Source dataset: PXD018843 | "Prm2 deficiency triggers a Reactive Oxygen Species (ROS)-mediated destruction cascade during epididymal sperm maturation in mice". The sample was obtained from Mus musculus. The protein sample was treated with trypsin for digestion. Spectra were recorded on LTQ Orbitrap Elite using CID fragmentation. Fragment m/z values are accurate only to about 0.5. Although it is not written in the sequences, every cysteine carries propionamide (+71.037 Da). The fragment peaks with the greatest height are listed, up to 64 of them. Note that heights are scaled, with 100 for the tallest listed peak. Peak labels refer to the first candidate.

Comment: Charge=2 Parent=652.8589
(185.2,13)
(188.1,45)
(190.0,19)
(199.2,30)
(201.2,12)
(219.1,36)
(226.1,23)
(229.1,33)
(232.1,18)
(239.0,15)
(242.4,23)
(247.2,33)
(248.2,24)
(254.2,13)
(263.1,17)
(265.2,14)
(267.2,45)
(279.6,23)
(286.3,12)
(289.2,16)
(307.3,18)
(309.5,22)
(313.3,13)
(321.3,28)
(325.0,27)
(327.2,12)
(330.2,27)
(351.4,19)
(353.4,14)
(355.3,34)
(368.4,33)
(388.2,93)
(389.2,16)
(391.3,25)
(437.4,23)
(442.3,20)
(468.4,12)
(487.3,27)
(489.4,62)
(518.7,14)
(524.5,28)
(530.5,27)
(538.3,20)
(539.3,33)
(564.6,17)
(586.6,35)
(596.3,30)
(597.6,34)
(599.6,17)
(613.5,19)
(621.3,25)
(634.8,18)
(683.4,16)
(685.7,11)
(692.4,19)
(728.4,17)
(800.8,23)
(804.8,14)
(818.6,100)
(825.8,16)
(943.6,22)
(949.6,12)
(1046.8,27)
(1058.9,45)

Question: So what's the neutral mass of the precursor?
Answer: The value is 1303.703 Da, the product of (m/z − 1.00728) and 2.

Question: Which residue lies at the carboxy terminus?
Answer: Lysine [K].

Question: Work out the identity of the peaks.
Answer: 388.2 is y3 +QIK, 487.3 is y4 +V, 586.6 is y5 +V, 685.7 is y6 +V, 943.6 is y8 +EE, 1058.9 is y9 +D, 247.2 is b2 +VF, 818.6 is b7, 219.1 is a2, 389.2 is y3 13C

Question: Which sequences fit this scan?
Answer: VFDEEVVVQIK
How sure: 95%

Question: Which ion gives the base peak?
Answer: At m/z 818.6: b7, corresponding to the first 7 residues (VFDEEVV), charge 1+.

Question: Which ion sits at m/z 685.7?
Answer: The ion y6 gives the peak at m/z 685.7; it corresponds to the last 6 residues (VVVQIK), charge 1+.

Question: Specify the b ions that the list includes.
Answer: b2 and b7.